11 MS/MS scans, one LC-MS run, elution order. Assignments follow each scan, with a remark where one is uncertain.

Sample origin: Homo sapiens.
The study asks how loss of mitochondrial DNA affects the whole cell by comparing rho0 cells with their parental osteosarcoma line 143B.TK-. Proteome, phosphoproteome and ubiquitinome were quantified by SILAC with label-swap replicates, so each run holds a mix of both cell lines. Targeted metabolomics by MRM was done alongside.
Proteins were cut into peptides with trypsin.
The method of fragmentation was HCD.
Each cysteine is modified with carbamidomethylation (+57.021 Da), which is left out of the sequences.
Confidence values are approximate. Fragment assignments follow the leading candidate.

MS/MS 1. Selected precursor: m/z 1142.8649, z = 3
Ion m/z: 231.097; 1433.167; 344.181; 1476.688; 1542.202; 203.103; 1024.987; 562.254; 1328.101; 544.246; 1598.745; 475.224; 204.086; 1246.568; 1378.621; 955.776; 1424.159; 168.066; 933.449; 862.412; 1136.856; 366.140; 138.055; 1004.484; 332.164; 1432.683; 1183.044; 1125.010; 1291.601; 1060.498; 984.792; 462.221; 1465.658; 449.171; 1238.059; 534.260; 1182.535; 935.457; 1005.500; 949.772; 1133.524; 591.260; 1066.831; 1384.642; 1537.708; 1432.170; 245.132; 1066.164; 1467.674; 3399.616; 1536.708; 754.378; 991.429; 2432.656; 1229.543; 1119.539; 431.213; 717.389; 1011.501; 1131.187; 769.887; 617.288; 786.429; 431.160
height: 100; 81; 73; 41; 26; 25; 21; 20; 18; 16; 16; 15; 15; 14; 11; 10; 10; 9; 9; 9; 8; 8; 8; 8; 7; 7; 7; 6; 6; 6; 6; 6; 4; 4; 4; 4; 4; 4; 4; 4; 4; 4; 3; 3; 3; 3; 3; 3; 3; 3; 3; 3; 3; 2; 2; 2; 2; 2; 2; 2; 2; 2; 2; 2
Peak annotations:
203.10: y3(2+)
462.22: y4
591.26: y5
862.41: y8
933.45: y9
1004.48: y10
1133.52: y11
1291.60: y13
1465.66: y15
1536.71: y16
1060.50: y22(2+)
1125.01: y23(2+)
1182.54: y24(2+)
1246.57: y25(2+)
1328.10: y26(2+)
1384.64: y27(2+)
1433.17: y28(2+)
1476.69: y29(2+)
1542.20: y30(2+)
1598.75: y31(2+)
1066.16: y31(3+)
231.10: b2
344.18: b3
475.22: b4
562.25: b5
935.46: b8
1378.62: b12
1024.99: b19(2+)
1238.06: y25-17(2+)
1424.16: y28-18(2+)
1467.67: y29-18(2+)
544.25: b5-18
754.38: b7-18
534.26: a5
1136.86: precursor-18(3+)
245.13: internal IM
332.16: internal IMS
1183.04: y24(2+) iso1
1537.71: y16 iso1
Sequences that fit:
* TEIMSPLYQDEAPKGTEASSGTEAATGLEGEEK (99%)
Chemical formula: C143H228N36O59S | Precursor error: +1.8 ppm | Backbone bonds with an ion: 22 of 32 | Protein: pre-rRNA 2'-O-ribose RNA methyltransferase FTSJ3 (FTSJ3, Q8IY81)

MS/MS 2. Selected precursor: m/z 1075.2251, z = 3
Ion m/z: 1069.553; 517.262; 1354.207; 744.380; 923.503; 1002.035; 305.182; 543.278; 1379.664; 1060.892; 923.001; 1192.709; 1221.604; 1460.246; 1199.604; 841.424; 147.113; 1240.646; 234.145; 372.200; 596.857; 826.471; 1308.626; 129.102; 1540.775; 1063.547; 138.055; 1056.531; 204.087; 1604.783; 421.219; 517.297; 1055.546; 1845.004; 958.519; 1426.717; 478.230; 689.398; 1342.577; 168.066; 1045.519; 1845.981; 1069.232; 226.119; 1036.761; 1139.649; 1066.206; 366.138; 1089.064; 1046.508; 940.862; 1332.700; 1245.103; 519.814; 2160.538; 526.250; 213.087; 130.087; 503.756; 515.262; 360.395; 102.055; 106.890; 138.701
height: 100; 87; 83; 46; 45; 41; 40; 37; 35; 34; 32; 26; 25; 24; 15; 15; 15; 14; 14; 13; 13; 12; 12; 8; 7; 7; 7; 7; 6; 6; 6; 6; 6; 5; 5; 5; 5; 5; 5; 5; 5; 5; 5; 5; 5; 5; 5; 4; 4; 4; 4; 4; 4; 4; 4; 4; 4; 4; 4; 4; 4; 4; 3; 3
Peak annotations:
147.11: y1
234.15: y2
305.18: y3
517.26: y5
826.47: y8
1192.71: y11
596.86: y11(2+)
689.40: y13(2+)
1845.00: y17
923.00: y17(2+)
958.52: y18(2+)
1002.04: y19(2+)
1240.65: y24(2+)
372.20: b3
744.38: b7
841.42: b8
421.22: b8(2+)
1221.60: b12
1308.63: b13
1379.66: b14
1604.78: b16
1199.60: b23(2+)
1354.21: b26(2+)
1460.25: b28(2+)
129.10: y1-18
130.09: y1-17
1069.23: precursor-18(3+)
1069.55: precursor-17(3+)
213.09: internal PD
226.12: internal PQ
478.23: internal PPPAD
923.50: y17(2+) iso1
Sequences that fit:
* (carb)-TARPFGAPPPADSAPQQNGQPLRPLVPDASK (90%)
Chemical formula: C141H223N43O44 | Precursor error: +0.0 ppm | Backbone bonds with an ion: 14 of 30 | Protein: PDZ and LIM domain protein 7 (PDLIM7, Q9NR12)

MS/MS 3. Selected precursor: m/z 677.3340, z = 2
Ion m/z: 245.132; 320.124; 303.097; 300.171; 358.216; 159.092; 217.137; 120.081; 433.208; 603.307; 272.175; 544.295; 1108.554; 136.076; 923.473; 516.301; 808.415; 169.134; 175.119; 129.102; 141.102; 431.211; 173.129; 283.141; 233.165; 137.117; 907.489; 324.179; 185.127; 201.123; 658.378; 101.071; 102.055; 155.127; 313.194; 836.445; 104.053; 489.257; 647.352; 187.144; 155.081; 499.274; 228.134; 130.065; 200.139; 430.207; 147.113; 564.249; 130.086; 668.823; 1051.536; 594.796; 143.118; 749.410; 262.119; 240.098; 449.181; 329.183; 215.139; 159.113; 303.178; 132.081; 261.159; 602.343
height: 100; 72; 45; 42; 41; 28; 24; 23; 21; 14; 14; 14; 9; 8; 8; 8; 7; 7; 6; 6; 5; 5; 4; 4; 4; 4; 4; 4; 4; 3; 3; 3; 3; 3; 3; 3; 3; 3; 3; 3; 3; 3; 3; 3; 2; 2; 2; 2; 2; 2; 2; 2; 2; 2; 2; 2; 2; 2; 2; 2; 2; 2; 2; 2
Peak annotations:
175.12: y1
303.18: y2
489.26: y3
602.34: y4
749.41: y5
836.45: y6
923.47: y7
1051.54: y8
1108.55: y9
603.31: y10(2+)
245.13: b2
430.21: b4
594.80: y10-17(2+)
217.14: a2
283.14: internal PGQ
101.07: Q immonium
120.08: F immonium
159.09: W immonium
Sequences that fit:
* FPGQSSFLWQR selected as M+1 (90%)
Chemical formula: C64H89N17O16 | Backbone bonds with an ion: 10 of 10 | Protein: Torsin-1A-interacting protein 2 (TOR1AIP2, Q8NFQ8)

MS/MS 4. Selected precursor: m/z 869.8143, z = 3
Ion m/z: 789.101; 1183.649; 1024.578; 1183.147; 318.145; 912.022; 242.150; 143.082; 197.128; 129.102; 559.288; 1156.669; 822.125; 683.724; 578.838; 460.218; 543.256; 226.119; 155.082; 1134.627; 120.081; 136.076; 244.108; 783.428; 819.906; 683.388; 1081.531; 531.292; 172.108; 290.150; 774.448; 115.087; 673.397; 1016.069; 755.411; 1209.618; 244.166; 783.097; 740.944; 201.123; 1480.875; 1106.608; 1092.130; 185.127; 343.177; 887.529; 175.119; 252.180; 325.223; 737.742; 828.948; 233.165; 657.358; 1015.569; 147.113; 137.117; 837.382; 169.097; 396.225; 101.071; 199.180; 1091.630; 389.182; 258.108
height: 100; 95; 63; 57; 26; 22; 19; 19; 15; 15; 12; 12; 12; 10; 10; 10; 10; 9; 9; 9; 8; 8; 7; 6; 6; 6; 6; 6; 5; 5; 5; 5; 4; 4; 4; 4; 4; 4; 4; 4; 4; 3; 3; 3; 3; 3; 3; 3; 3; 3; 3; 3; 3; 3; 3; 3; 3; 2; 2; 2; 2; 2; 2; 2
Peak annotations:
175.12: y1
673.40: y6
774.45: y7
887.53: y8
1156.67: y11
578.84: y11(2+)
1480.88: y14
740.94: y14(2+)
912.02: y18(2+)
1024.58: y20(2+)
1134.63: y22(2+)
1183.15: y23(2+)
789.10: y23(3+)
822.13: y24(3+)
143.08: b2
242.15: b3
396.23: b5
559.29: b6
1015.57: y20-18(2+)
1016.07: y20-17(2+)
115.09: a2
531.29: a6
318.15: internal PGY
325.22: internal PVK
389.18: internal YPQ
543.26: internal PGYPQ
101.07: Q immonium
136.08: Y immonium
1183.65: y23(2+) iso1
Sequences that fit:
* AAVPGYPQPSGTPVKPTALTGTLQVR selected as M+1 (90%)
Chemical formula: C117H192N32O35 | Backbone bonds with an ion: 12 of 25 | Protein: Serine/threonine-protein kinase N3 (PKN3, Q6P5Z2)

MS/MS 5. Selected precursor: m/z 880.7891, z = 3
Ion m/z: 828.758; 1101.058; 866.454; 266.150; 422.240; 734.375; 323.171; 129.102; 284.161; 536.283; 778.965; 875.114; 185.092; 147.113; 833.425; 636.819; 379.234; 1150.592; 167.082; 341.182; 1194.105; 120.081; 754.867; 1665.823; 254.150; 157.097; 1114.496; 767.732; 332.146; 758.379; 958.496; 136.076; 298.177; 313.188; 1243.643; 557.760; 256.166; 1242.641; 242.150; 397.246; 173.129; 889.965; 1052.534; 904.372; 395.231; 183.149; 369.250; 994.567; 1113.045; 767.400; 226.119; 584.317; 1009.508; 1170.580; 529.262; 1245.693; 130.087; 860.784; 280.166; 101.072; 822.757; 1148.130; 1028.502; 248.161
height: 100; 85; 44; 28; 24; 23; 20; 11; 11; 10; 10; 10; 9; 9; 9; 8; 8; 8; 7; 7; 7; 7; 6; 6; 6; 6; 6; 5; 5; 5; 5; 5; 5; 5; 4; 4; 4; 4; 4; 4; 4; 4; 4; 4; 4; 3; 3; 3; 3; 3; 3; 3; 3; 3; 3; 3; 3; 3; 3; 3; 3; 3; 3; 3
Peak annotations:
147.11: y1
636.82: y11(2+)
1665.82: y16
833.43: y16(2+)
889.97: y17(2+)
958.50: y18(2+)
1052.53: y20(2+)
1101.06: y21(2+)
1150.59: y22(2+)
767.40: y22(3+)
1194.11: y23(2+)
1242.64: y24(2+)
828.76: y24(3+)
157.10: b1
254.15: b2
341.18: b3
130.09: y1-17
323.17: b3-18
422.24: b4-18
129.10: a1
313.19: a3
875.11: precursor-17(3+)
226.12: internal PAG
266.15: internal PAP
284.16: internal PSV
536.28: internal PSTHL
767.73: y22(3+) iso1
Sequences that fit:
* (carb)-LPSVPSTHLPAGPAPKVDEDEEALK (90%)
Chemical formula: C116H186N30O40 | Precursor error: +0.5 ppm | Backbone bonds with an ion: 10 of 24 | Protein: Charged multivesicular body protein 4a (CHMP4A, Q9BY43)

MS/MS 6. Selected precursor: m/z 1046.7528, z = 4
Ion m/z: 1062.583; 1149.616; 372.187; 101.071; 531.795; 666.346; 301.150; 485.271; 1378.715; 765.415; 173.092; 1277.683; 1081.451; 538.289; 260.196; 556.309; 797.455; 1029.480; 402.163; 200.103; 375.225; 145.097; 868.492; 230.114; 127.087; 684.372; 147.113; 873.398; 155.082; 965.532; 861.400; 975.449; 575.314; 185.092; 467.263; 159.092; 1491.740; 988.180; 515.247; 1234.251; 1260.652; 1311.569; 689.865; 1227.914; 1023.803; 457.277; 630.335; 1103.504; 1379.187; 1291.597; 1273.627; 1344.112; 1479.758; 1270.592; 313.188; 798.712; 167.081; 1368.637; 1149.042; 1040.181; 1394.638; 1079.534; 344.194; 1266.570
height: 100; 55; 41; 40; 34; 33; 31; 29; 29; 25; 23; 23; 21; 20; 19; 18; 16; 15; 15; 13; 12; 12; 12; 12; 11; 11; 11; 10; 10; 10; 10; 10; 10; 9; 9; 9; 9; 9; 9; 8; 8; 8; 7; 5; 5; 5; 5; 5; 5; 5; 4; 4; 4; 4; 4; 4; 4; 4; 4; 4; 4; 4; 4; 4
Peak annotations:
147.11: y1
260.20: y2
375.23: y3
538.29: y4
666.35: y5
765.42: y6
965.53: y8
1062.58: y9
531.80: y9(2+)
1149.62: y10
575.31: y10(2+)
1277.68: y11
1378.72: y12
689.87: y12(2+)
1479.76: y13
173.09: b2
301.15: b3
372.19: b4
485.27: b5
556.31: b6
684.37: b7
797.46: b8
868.49: b9
1260.65: y11-17
630.34: y11-18(2+)
155.08: b2-18
467.26: b5-18
1149.04: b23-17(2+)
1344.11: b27-17(2+)
1394.64: b28-17(2+)
145.10: a2
344.19: a4
457.28: a5
167.08: internal SP-18
185.09: internal SP
200.10: internal AQ
230.11: internal TQ
313.19: internal QAL
101.07: Q immonium
159.09: W immonium
Sequences that fit:
* TAQALAQLAAQHSQSGSTTTSSWDMGSTTQSPSLVQYDLK selected as M+1 (90%)
Chemical formula: C176H280N50O66S | Backbone bonds with an ion: 20 of 39 | Protein: Ubiquitin-associated protein 2-like (UBAP2L, Q14157)

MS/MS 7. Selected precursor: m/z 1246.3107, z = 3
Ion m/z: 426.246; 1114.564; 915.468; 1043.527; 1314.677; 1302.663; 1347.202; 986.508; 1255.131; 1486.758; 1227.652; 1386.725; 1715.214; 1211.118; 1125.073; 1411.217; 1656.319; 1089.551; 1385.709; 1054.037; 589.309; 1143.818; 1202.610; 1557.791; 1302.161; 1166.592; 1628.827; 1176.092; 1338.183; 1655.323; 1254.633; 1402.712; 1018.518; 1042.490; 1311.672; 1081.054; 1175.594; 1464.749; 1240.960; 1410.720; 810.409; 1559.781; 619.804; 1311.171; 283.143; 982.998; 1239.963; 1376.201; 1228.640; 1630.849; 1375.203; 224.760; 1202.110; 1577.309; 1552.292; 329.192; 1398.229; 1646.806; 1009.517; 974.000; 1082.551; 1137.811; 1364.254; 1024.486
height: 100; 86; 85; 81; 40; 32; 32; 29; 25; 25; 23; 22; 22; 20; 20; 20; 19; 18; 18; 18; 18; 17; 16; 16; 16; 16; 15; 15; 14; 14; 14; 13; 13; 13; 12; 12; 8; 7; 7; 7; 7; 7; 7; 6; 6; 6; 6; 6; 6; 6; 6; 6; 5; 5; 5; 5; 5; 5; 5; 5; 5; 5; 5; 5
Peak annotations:
329.19: y3
426.25: y4
589.31: y5
915.47: y8
986.51: y9
1043.53: y10
1114.56: y11
1227.65: y12
1314.68: y13
1385.71: y14
1486.76: y15
1557.79: y16
1628.83: y17
810.41: b9
1376.20: b31(2+)
1656.32: b36(2+)
1402.71: b32-18(2+)
1386.73: y14 iso1
Sequences that fit:
* GVGGPSQQVM(ox)TPQGRGTVAAAAAAATASIAGAPTQYPPGR (90%)
Chemical formula: C158H258N50O53S | Precursor error: +9.4 ppm | Backbone bonds with an ion: 14 of 39 | Protein: Small nuclear ribonucleoprotein-associated proteins B and B' (SNRPB, P14678)

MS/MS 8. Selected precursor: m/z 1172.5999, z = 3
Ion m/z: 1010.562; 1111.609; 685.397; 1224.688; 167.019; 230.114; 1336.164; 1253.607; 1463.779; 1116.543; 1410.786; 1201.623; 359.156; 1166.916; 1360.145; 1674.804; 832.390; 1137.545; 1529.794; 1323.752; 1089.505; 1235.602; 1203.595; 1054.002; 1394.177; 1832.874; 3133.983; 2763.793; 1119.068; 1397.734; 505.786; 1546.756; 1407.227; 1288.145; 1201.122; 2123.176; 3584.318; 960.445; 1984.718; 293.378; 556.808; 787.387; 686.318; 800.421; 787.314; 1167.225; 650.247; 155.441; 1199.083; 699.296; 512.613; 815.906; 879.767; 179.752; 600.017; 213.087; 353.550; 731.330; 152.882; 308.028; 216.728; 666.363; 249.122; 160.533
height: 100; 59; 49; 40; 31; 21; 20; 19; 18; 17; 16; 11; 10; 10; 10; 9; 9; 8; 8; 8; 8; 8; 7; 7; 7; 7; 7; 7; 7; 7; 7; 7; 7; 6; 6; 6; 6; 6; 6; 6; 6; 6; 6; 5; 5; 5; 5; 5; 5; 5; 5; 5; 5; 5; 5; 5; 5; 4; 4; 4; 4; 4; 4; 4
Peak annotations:
685.40: y6
800.42: y7
1010.56: y9
505.79: y9(2+)
1111.61: y10
1224.69: y11
1323.75: y12
1410.79: y13
230.11: b2
359.16: b3
832.39: b7
960.45: b8
1116.54: b9
1546.76: b13
1674.80: b14
1832.87: b16
1253.61: b23(2+)
1397.73: y26-18(2+)
213.09: b2-17
686.32: b6-18
1137.55: b21-18(2+)
1166.92: precursor-17(3+)
Sequences that fit:
* TQETMLQQRPSVFQGTN(deam)GTSVITPLDPTAQLR (85%)
Chemical formula: C150H247N43O52S | Precursor error: +1.5 ppm | Backbone bonds with an ion: 15 of 31 | Protein: Nuclear receptor corepressor 1 (NCOR1, O75376)

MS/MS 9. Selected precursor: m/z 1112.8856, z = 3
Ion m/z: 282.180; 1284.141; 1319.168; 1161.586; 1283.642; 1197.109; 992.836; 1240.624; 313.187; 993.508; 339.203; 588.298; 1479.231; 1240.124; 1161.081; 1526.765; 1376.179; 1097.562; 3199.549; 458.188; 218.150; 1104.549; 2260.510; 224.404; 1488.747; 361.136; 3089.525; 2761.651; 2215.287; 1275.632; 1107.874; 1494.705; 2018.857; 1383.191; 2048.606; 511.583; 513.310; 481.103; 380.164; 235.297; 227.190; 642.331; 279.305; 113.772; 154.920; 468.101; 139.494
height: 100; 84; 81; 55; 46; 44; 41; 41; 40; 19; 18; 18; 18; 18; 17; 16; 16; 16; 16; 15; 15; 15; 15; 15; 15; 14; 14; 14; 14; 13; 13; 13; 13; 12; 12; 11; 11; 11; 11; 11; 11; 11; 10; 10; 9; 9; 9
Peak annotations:
218.15: y2
588.30: y6
642.33: y12(2+)
1104.55: y20(2+)
1161.08: y21(2+)
1240.12: y23(2+)
1319.17: y25(2+)
1383.19: y26(2+)
361.14: b4
458.19: b5
282.18: internal PAL
313.19: internal LQA
339.20: internal PLQ
1161.59: y21(2+) iso1
1240.62: y23(2+) iso1
Sequences that fit:
* SADSPLQASSALSQNSLFTFRPALEEPSADAK selected as M+1 (90%)
Chemical formula: C144H227N39O52 | Backbone bonds with an ion: 10 of 31 | Protein: Histone-lysine N-methyltransferase, H3 lysine-79 specific (DOT1L, Q8TEK3)

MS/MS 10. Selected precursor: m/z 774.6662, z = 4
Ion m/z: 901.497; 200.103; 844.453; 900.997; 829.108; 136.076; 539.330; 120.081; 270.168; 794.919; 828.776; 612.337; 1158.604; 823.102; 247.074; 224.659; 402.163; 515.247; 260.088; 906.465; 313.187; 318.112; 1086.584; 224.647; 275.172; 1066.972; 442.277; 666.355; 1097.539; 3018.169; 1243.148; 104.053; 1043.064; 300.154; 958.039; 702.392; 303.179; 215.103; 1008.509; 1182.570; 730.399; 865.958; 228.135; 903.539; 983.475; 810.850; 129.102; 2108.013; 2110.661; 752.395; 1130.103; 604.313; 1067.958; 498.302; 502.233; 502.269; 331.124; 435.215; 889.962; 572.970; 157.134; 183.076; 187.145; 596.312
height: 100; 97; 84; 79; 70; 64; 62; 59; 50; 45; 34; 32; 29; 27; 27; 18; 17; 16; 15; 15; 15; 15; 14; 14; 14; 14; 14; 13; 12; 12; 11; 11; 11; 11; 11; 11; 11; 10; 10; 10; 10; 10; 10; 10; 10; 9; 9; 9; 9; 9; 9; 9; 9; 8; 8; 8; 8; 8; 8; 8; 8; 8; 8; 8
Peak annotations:
303.18: y2
903.54: y7
730.40: y12(2+)
794.92: y13(2+)
844.45: y14(2+)
901.00: y15(2+)
1043.06: y18(2+)
1086.58: y19(2+)
1130.10: y20(2+)
1158.60: y21(2+)
828.78: y23(3+)
200.10: b2
313.19: b3
612.34: b6
1182.57: b13
498.30: y4-17
183.08: b2-17
906.47: b10-18
228.14: internal NI
300.15: internal IAD
136.08: Y immonium
829.11: y23(3+) iso1
901.50: y15(2+) iso1
Sequences that fit:
* AQIADLPAGSSGNILVELDEAQKPYLVQR (99%)
Chemical formula: C136H223N37O45 | Precursor error: +1.9 ppm | Backbone bonds with an ion: 14 of 28 | Protein: TATA-binding protein-associated factor 172 (BTAF1, O14981)

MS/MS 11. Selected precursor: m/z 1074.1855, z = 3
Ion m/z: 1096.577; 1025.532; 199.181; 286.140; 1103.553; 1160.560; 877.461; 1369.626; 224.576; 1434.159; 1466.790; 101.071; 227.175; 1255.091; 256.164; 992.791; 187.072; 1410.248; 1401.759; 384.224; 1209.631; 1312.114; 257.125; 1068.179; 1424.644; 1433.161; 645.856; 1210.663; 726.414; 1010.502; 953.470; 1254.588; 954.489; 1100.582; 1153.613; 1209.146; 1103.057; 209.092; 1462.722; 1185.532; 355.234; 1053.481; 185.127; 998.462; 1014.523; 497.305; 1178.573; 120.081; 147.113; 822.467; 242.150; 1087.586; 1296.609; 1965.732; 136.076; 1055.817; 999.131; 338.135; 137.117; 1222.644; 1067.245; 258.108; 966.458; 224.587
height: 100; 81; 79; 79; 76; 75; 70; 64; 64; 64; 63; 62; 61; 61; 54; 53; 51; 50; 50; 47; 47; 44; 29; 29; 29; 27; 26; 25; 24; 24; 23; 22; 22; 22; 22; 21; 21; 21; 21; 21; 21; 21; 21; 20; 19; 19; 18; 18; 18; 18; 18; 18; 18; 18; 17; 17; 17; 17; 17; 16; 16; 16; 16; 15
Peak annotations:
147.11: y1
877.46: y9
1014.52: y10
1462.72: y13
953.47: y17(2+)
1103.06: y19(2+)
1160.56: y20(2+)
1254.59: y22(2+)
1312.11: y23(2+)
1369.63: y24(2+)
227.18: b2
355.23: b3
1424.64: y25-18(2+)
199.18: a2
1068.18: precursor-18(3+)
286.14: internal PST
101.07: Q immonium
136.08: Y immonium
1255.09: y22(2+) iso1
Sequences that fit:
* LLQQDN(deam)GMDWLNDTLWVYHPSTSLSSAK (65%)
* LLQQDNGMDWLNDTLWVYHPSTSLSSAK selected as M+1 (20%)
Protein: Histone-lysine N-methyltransferase SETD1B (SETD1B, Q9UPS6)